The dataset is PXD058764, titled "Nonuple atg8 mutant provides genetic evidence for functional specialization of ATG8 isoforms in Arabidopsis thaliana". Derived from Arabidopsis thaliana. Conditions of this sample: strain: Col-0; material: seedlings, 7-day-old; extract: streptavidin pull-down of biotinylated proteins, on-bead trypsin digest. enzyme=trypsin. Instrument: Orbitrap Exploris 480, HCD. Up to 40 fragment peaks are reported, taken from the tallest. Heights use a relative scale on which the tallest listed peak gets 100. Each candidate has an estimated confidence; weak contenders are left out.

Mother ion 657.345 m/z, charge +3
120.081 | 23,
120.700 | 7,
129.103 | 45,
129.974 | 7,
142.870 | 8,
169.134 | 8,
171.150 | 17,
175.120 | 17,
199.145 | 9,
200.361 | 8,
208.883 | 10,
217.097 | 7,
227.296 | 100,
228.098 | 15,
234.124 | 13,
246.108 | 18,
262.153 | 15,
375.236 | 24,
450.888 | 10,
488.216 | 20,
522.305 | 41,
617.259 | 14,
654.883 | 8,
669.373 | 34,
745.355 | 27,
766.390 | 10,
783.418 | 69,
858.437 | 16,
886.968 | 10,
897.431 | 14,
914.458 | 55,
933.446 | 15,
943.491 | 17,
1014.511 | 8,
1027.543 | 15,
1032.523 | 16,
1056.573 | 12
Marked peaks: 783.418: y6; 914.458: y7; 522.305: y4; 669.373: y5; 375.236: y3; 120.081: Imm-F; 488.216: ELMN internal; 171.150: a2; 175.120: y1; 943.491: b9; 1027.543: y8; 262.153: y2; 617.259: PGAFDE internal; 897.431: y7-NH3; 1056.573: b10; 766.390: y6-NH3; 199.145: b2
Proposed sequence: VVKPGAFDELMNFFLSR
Conf.: very high, 99%
Chemical formula: C92H140N22O24S
Monoisotopic mass: 1969.0132 Da
Share of listed intensity explained: 53%
Backbone bonds with an ion: 9 of 16
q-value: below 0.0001